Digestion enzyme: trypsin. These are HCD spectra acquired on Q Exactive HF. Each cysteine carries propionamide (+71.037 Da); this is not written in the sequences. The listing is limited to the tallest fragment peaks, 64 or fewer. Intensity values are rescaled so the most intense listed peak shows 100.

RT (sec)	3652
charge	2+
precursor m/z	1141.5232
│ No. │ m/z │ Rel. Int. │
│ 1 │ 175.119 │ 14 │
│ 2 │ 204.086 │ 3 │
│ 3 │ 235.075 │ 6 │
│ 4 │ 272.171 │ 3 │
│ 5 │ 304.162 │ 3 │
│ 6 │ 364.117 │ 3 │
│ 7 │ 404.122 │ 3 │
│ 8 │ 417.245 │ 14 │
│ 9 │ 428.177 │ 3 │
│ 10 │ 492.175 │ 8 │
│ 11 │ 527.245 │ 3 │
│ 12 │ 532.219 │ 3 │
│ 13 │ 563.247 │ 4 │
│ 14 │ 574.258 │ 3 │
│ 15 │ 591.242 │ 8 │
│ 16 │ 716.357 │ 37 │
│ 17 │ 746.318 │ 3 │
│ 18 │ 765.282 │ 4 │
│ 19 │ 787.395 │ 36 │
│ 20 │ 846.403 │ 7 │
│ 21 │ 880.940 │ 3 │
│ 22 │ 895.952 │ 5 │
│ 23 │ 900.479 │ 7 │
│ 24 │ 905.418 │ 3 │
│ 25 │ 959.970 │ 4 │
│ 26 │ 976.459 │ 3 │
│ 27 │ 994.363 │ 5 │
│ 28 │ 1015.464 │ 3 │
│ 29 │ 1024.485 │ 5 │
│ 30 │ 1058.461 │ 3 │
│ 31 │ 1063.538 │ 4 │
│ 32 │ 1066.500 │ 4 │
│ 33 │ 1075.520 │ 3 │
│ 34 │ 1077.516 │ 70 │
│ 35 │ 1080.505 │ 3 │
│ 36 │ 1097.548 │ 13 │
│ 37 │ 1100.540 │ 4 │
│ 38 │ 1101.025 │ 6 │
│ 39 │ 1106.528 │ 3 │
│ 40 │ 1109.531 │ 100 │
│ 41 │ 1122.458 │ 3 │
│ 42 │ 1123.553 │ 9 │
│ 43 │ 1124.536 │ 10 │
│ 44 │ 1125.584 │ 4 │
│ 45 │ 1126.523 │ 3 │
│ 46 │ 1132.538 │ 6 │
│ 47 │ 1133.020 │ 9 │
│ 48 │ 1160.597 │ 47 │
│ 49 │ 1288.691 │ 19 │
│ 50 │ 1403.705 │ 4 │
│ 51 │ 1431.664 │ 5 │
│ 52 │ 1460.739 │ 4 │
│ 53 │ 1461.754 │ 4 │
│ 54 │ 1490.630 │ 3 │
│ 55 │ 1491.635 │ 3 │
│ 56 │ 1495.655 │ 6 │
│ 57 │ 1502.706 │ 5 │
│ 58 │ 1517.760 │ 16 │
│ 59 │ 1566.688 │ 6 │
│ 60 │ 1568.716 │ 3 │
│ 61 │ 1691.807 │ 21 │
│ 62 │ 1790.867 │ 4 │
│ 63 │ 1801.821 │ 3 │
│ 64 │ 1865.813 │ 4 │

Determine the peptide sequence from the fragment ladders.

The 2+ precursor at m/z 1141.5232 corresponds to a neutral mass of 2281.032 Da.

Beginning at water plus a proton (19.018), read the y ions from the C-terminus:
y1 175.119: +156.101 = R
y2 304.162: +129.043 = E
y3 417.245: +113.083 = L/I
y(n) 716.357: +299.112 = an unresolved gap
y(n) 787.395: +71.038 = A
y(n) 900.479: +113.084 = L/I
y(n) 1063.538: +163.059 = Y
y(n) 1160.597: +97.059 = P
y(n) 1288.691: +128.094 = K
y(n) 1403.705: +115.014 = D
y(n) 1460.739: +57.034 = G
y(n) 1517.760: +57.021 = G
y(n) 1691.807: +174.047 = C(+71.04)
y(n) 1790.867: +99.060 = V
Intact peptide (MH+) less the final y ion: 491.17 = an unresolved gap

Here is the b series, read from the N-terminus and starting from a proton (1.007):
b2 235.075: +234.068 = a gap that fits M(+15.99) + S (order open)
b3 364.117: +129.042 = E
b4 492.175: +128.058 = Q
b5 591.242: +99.067 = V
b6 765.282: +174.040 = C(+71.04)
b(n) 994.363: +229.081 = a gap that fits D + N (order open)
b(n) 1122.458: +128.095 = K
b(n) 1495.655: +373.197 = an unresolved gap
b(n) 1566.688: +71.033 = A
b(n) 1865.813: +299.125 = an unresolved gap
End of the b ladder to MH+ - H2O: 398.22 = an unresolved gap

Together the steps give (234.068 Da)EQVCGGDKPYLA(299.125 Da)LER, with each open stretch written as its mass. Leu and Ile weigh the same, so both are written L.

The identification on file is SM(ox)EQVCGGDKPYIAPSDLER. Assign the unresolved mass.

The gap of 234.068 is SM(ox), calculated 234.067.
The gap of 299.125 is PSD, calculated 299.112.
The peptide's calculated mass is 2281.035 Da.

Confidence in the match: very high
Marked peaks: 1109.531 p-CH4SO(2+); 1160.597 y10; 716.357 y6; 787.395 y7; 1691.807 y15; 1288.691 y11; 1517.760 y14; 417.245 y3; 175.119 y1; 1133.020 p-NH3(2+); 492.175 b4; 591.242 b5; 846.403 y15(2+); 900.479 y8; 1566.688 b14; 1495.655 b13; 235.075 b2; 1024.485 y18(2+); 1431.664 b13-CH4SO; 994.363 b9; 1403.705 y12; 1790.867 y16; 1865.813 b17; 563.247 a5; 959.970 y17(2+); 1461.754 y13 13C; 1063.538 y9; 765.282 b6; 1460.739 y13; 428.177 b4-CH4SO; 404.122 int CGGD; 1122.458 b10; 364.117 b3; 527.245 b5-CH4SO; 1058.461 b10-CH4SO; 304.162 y2